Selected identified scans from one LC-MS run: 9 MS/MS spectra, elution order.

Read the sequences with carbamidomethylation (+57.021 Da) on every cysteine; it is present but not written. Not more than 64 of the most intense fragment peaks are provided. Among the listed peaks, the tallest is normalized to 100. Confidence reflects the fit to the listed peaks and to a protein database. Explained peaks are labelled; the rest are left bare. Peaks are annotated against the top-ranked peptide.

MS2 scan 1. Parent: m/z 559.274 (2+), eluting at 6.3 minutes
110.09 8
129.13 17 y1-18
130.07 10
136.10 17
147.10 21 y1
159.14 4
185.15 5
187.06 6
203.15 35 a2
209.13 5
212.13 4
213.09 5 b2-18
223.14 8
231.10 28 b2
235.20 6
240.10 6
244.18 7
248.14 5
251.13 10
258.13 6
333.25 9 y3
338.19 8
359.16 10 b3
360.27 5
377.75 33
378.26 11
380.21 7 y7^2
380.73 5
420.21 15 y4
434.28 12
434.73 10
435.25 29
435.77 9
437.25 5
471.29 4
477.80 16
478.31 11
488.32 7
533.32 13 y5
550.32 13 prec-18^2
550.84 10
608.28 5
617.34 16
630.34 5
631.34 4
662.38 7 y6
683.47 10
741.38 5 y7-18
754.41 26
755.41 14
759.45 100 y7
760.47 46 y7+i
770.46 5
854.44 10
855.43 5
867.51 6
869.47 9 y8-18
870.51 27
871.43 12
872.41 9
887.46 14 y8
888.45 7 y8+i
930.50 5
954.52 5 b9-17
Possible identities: {"TEQPELSGEK": "99%"}
Mods: none | Elemental formula: C46H76N12O20 | Calculated monoisotopic mass: 1116.5299 Da | Measured neutral mass: 1116.533 Da | Residues whose order the peaks leave open: T1-E2, G8-E9

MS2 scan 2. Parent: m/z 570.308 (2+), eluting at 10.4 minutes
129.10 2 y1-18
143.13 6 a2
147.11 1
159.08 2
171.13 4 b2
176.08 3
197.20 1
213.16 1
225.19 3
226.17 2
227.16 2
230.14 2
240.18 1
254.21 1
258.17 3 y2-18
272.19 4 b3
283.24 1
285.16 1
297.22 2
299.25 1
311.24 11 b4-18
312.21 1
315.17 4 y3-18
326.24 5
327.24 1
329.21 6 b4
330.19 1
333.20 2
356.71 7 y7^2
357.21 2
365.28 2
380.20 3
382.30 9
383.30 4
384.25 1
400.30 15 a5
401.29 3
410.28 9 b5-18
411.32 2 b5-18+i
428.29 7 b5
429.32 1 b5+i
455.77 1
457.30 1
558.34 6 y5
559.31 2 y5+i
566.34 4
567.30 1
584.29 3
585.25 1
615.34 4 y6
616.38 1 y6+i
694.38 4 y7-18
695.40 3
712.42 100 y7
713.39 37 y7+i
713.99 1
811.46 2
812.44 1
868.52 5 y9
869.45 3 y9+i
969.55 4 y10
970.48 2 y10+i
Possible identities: {"GLTGVPGPQGEK": "99%"}
Mods: none | Elemental formula: C49H82N14O17 | Calculated monoisotopic mass: 1138.5982 Da | Measured neutral mass: 1138.601 Da | Residues whose order the peaks leave open: G1-L2, P8-K12

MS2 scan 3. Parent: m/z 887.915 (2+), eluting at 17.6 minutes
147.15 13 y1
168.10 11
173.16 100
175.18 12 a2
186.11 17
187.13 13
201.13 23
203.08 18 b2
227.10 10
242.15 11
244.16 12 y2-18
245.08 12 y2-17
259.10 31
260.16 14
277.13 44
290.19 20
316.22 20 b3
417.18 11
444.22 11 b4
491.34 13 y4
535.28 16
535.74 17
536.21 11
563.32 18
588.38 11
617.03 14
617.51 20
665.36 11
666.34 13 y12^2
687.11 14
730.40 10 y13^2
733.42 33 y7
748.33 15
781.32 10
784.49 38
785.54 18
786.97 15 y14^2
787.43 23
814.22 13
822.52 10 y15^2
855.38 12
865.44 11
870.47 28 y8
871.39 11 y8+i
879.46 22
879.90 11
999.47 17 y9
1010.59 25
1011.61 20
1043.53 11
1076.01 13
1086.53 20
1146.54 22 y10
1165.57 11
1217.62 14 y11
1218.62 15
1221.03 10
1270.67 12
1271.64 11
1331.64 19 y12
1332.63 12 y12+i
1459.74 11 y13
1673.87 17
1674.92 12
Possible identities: {"MALQNAFEHGGQTQDK": "99%"}
Mods: none | Elemental formula: C74H115N23O26S | Calculated monoisotopic mass: 1773.8104 Da | Measured neutral mass: 1773.815 Da | Residues whose order the peaks leave open: G10-Q12, T13-D15

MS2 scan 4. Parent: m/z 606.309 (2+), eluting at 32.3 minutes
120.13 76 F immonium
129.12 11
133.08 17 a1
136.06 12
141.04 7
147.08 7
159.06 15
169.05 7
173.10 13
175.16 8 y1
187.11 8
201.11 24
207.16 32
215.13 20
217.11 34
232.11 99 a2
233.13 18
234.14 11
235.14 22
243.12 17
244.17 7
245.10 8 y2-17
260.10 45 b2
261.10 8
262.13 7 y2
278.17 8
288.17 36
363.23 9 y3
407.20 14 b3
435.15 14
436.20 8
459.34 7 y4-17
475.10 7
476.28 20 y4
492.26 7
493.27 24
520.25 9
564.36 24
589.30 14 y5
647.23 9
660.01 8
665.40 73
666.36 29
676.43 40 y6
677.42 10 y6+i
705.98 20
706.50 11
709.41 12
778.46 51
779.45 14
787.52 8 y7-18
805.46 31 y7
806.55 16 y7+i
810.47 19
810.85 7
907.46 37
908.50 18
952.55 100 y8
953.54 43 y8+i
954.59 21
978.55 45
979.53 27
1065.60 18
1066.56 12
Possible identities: {"CVFESILTSR": "99%"}
Mods: only the fixed ones | Elemental formula: C52H86N14O17S | Calculated monoisotopic mass: 1210.6016 Da | Measured neutral mass: 1210.603 Da | Residues whose order the peaks leave open: C1-V2

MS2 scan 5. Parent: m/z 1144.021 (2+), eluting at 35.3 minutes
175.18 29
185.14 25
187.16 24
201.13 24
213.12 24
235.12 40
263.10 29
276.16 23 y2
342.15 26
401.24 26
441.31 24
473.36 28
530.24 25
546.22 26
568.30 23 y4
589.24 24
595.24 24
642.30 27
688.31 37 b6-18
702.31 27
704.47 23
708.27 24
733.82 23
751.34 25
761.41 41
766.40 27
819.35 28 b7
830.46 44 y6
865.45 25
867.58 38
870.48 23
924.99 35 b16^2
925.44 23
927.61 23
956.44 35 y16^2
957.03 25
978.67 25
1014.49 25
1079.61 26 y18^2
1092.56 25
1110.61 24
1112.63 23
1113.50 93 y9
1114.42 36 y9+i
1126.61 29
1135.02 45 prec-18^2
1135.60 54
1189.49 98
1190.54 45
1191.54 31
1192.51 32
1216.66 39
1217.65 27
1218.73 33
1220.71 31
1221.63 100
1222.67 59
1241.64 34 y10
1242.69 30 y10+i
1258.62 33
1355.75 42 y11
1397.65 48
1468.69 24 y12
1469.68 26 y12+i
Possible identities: {"EMDLCGIINKPADFDEYEK": "99%"}
Mods: only the fixed ones | Elemental formula: C99H151N23O35S2 | Calculated monoisotopic mass: 2286.0184 Da | Measured neutral mass: 2286.027 Da | Residues whose order the peaks leave open: M2-D3, L4-I7, P11-D13, F14-D15, E18-K19

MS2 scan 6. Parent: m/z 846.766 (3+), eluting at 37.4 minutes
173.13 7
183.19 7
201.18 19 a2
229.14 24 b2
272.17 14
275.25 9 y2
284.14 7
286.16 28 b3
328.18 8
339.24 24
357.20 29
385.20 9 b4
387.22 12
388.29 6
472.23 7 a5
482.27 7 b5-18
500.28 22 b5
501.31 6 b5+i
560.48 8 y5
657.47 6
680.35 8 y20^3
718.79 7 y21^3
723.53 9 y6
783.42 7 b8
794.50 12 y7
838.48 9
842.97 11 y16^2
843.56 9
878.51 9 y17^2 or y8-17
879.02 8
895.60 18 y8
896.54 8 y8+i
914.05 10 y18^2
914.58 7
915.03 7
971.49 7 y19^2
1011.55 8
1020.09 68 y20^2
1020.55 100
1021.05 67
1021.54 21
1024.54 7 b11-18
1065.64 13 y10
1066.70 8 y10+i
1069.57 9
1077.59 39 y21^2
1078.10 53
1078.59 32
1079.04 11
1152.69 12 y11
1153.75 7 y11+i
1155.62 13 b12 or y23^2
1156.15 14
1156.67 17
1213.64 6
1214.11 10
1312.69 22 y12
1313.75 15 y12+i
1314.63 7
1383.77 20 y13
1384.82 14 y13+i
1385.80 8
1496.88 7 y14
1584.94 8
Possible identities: {"LDGVDPDAATSLACSGLTAYTAIKK": "99%"}
Mods: only the fixed ones | Elemental formula: C109H180N28O39S | Calculated monoisotopic mass: 2537.2683 Da | Measured neutral mass: 2537.276 Da | Residues whose order the peaks leave open: L1-D2, T10-S11, G16-L17, T21-I23

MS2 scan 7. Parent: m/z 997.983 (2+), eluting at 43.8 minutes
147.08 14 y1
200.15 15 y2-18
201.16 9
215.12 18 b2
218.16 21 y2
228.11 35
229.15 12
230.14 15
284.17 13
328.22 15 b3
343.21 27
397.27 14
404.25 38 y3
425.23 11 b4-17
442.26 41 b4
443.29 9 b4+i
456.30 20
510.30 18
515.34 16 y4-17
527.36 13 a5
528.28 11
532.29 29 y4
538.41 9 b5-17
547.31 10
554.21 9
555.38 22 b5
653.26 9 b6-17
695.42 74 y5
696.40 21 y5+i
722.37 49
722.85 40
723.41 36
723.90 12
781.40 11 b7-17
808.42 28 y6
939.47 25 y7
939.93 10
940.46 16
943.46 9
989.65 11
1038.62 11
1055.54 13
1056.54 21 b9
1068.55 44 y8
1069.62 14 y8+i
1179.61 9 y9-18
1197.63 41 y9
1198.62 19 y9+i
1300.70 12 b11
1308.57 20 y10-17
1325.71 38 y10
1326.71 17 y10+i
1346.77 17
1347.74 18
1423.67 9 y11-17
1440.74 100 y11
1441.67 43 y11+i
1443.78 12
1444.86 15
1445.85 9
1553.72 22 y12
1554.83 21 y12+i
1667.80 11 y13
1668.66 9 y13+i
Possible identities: {"VDLNLDQEEMIYQWAK": "99%"}
Mods: none | Elemental formula: C89H135N21O29S | Calculated monoisotopic mass: 1993.9455 Da | Measured neutral mass: 1993.951 Da | Residues whose order the peaks leave open: V1-D2

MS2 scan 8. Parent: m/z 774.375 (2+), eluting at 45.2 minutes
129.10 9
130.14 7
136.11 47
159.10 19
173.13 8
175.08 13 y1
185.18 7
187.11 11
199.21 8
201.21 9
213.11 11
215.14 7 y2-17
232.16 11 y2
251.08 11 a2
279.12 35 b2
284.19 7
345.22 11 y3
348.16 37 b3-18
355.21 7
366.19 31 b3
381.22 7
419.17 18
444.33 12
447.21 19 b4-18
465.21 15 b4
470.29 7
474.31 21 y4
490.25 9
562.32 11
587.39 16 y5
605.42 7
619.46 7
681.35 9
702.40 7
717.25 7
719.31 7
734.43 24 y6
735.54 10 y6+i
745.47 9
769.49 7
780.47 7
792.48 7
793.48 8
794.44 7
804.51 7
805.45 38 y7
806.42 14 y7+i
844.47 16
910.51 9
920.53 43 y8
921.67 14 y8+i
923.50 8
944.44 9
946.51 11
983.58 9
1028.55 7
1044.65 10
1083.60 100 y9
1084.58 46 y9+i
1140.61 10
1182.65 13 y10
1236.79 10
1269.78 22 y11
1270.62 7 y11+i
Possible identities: {"YDSVYDAFIEIGR": "99%"}
Mods: none | Elemental formula: C71H102N16O23 | Calculated monoisotopic mass: 1546.7304 Da | Measured neutral mass: 1546.735 Da | Residues whose order the peaks leave open: Y1-D2

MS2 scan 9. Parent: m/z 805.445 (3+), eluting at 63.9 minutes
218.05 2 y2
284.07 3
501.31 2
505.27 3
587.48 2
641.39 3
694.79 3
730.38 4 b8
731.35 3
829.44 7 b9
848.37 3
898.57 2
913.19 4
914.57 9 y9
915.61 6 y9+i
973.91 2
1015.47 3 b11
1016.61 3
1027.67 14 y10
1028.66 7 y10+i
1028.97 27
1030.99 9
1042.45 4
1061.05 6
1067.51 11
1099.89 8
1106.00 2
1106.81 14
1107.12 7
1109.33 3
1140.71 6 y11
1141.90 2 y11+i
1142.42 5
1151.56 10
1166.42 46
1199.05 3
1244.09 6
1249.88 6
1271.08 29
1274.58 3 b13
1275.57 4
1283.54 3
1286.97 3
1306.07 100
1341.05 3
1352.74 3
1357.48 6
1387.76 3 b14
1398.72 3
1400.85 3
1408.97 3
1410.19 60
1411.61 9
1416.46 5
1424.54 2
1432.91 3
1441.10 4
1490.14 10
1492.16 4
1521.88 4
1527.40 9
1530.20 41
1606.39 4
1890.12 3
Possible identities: {"VGATCAGLVADMQILSLQIAALAK": "90%"}
Mods: only the fixed ones | Elemental formula: C105H184N28O32S2 | Calculated monoisotopic mass: 2413.3073 Da | Measured neutral mass: 2413.313 Da | Residues whose order the peaks leave open: V1-L8, A10-D11, M12-Q13, S16-L22, A23-K24

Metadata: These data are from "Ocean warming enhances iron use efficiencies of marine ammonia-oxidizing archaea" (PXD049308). This one is from Nitrosopumilus maritimus SCM1. Sample conditions: strain: SCM1; material: whole cells; medium: trace metal clean medium with 1 mM ammonia. The protease used was trypsin. The mass spectrometer used for acquisition was Orbitrap Fusion. Expect fragment mass errors of up to 0.5 m/z.